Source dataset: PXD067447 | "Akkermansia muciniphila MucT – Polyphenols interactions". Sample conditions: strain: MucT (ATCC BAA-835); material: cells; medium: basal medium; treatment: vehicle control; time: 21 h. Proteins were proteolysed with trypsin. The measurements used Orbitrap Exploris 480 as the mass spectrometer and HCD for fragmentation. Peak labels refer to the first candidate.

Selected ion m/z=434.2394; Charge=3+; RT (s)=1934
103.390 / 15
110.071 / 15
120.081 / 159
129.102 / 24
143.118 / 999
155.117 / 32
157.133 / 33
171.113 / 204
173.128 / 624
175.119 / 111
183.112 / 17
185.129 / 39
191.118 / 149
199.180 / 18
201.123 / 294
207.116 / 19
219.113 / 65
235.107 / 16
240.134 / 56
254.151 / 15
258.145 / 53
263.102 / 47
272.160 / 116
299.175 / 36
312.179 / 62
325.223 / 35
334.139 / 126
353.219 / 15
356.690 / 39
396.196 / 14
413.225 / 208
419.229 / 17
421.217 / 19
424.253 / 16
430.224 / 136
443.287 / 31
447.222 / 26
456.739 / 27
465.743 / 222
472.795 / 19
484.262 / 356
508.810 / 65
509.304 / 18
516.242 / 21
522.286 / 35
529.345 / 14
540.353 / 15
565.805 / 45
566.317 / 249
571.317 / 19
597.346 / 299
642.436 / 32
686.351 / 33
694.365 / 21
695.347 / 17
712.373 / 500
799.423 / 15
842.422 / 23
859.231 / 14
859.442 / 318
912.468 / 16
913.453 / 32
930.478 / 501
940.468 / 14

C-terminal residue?
Arginine, i.e. R.

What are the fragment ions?
110.07 imm H, 120.08 imm F, 143.12 a2, 157.13 internal IA-CO, 171.11 b2, 173.13 internal LS-CO, 175.12 y1, 183.11 internal LS-H2O, 185.13 internal IA, 191.12 internal AF-CO, 201.12 internal LS, 207.12 y3(2+), 219.11 internal AF, 235.11 internal FD-CO, 240.13 b3-H2O, 254.15 internal SIA-H2O, 258.15 b3, 263.10 internal FD, 272.16 internal SIA, 299.18 y5(2+), 312.18 y2, 334.14 internal AFD, 353.22 b4-H2O, 356.69 y6(2+), 396.20 y3-NH3, 413.23 y3, 419.23 internal SIAF, 421.22 y7-H2O(2+), 424.25 b5-H2O, 430.22 y7(2+), 447.22 internal IAFD, 456.74 y8-H2O(2+), 465.74 y8(2+), 484.26 y4, 522.29 y9(2+), 565.81 y10(2+), 597.35 y5, 686.35 b7-H2O, 694.37 y6-H2O, 695.35 y6-NH3, 712.37 y6, 842.42 y7-NH3, 859.44 y7, 912.47 y8-H2O, 913.45 y8-NH3, 930.48 y8

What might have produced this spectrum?
GLSIAFDLATHR
Conf.: confident, 99%

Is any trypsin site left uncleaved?
None present.

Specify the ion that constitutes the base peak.
The signal at m/z 143.118 corresponds to a2, namely the first 2 residues (GL), charge 1+, minus CO.

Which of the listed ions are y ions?
y1, y2, y3, y4, y5, y6, y7, y8, y9 and y10.

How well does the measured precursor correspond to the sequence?
The m/z should be 434.2385 in theory, so the error is +2.2 ppm.